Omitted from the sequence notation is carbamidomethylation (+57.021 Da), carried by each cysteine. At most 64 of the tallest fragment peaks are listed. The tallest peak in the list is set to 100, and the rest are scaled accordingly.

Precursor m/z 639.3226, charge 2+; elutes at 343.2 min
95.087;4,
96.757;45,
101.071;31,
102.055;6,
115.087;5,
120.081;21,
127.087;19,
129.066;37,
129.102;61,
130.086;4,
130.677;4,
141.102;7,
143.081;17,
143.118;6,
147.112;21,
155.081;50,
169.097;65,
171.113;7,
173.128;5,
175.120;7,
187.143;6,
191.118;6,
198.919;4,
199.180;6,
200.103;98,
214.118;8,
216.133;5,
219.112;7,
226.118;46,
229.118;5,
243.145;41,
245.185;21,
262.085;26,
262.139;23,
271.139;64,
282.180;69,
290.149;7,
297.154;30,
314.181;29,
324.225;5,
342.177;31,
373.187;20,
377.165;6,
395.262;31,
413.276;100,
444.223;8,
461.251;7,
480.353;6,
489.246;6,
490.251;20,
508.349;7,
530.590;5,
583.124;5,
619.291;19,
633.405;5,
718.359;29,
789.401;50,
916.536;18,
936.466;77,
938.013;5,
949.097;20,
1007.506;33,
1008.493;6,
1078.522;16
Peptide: GAAAAFAVELDDK
Estimated probability: 99%
Close rivals: -
PTMs: none
Molecular formula: C56H88N14O20
Mass error: +0.6 ppm
Intensity explained: 54%
Cleavages seen: 11 of 12
Order not fixed by the main ion series: G1-A2
Annotated peaks:
95.087;4 [unknown],
96.757;45 [unknown],
101.071;31 [a2],
102.055;6 [immonium E],
115.087;5 [AA-CO internal],
120.081;21 [immonium F],
127.087;19 [unknown],
129.066;37 [b2],
129.102;61 [y1-H2O],
130.086;4 [y1-NH3],
130.677;4 [unknown],
141.102;7 [unknown],
143.081;17 [AA internal],
143.118;6 [AV-CO internal],
147.112;21 [y1],
155.081;50 [unknown],
169.097;65 [unknown],
171.113;7 [AV internal],
173.128;5 [unknown],
175.120;7 [unknown],
187.143;6 [unknown],
191.118;6 [AF-CO internal],
198.919;4 [unknown],
199.180;6 [unknown],
200.103;98 [b3],
214.118;8 [AAA internal],
216.133;5 [unknown],
219.112;7 [AF internal],
226.118;46 [unknown],
229.118;5 [VE internal],
243.145;41 [a4],
245.185;21 [unknown],
262.085;26 [unknown],
262.139;23 [y2],
271.139;64 [b4],
282.180;69 [unknown],
290.149;7 [AAF internal],
297.154;30 [unknown],
314.181;29 [a5],
324.225;5 [unknown],
342.177;31 [b5],
373.187;20 [unknown],
377.165;6 [y3],
395.262;31 [unknown],
413.276;100 [unknown],
444.223;8 [unknown],
461.251;7 [a6],
480.353;6 [unknown],
489.246;6 [b6],
490.251;20 [y4],
508.349;7 [unknown],
530.590;5 [unknown],
583.124;5 [unknown],
619.291;19 [y5],
633.405;5 [unknown],
718.359;29 [y6],
789.401;50 [y7],
916.536;18 [unknown],
936.466;77 [y8],
938.013;5 [unknown],
949.097;20 [unknown],
1007.506;33 [y9],
1008.493;6 [unknown],
1078.522;16 [unknown]

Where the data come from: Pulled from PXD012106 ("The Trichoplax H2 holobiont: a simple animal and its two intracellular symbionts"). The material is from Trichoplax sp. H2. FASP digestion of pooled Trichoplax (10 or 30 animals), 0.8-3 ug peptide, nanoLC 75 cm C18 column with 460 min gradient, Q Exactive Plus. Experimental condition: material: whole animals. Peptides were generated by digestion with trypsin. Ions fragmented via HCD.